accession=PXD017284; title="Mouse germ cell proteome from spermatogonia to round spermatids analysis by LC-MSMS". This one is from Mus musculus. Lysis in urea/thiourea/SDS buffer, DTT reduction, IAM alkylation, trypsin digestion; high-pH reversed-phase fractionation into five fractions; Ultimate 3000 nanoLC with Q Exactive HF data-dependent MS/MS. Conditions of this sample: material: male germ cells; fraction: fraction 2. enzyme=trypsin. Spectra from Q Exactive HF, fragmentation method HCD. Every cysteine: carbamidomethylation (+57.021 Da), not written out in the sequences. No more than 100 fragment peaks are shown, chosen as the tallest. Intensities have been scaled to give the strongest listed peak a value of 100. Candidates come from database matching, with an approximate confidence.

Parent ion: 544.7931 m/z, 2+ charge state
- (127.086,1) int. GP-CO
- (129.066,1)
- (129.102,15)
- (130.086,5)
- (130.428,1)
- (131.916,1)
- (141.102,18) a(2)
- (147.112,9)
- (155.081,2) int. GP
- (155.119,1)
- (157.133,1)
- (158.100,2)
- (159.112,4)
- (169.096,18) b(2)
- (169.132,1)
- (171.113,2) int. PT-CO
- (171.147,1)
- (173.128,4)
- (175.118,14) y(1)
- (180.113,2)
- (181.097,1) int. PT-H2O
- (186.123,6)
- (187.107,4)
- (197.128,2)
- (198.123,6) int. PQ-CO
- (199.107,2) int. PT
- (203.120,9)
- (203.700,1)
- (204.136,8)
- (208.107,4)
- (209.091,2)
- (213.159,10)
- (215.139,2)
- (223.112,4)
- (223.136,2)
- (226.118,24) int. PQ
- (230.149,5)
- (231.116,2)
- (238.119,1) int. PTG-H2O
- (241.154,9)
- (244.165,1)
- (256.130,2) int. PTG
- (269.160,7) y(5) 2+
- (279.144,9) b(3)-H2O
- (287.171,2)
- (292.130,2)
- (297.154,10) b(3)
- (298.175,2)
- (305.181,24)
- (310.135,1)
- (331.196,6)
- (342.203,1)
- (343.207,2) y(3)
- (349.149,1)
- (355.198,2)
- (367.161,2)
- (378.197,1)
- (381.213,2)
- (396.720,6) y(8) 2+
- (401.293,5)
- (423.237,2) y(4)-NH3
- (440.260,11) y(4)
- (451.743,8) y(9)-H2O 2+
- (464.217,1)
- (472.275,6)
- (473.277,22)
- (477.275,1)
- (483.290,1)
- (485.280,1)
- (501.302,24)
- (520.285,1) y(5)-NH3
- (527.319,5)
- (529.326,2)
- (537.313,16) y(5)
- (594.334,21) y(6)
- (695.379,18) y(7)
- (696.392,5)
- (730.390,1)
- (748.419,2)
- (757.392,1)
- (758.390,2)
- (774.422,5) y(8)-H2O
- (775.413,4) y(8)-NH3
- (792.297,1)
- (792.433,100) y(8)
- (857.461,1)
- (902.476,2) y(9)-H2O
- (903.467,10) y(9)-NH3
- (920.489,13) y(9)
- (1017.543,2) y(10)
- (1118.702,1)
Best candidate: APQPTGPPPAR [99%]
Monoisotopic mass: 1087.5774 Da; Precursor mass error: -5.3 ppm; Share of listed intensity explained: 58%; Bond coverage: 9 of 10; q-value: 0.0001; From protein: Eukaryotic translation initiation factor 4 gamma 1 (Eif4g1, Q6NZJ6); Residues: 4-14; Species: Mus musculus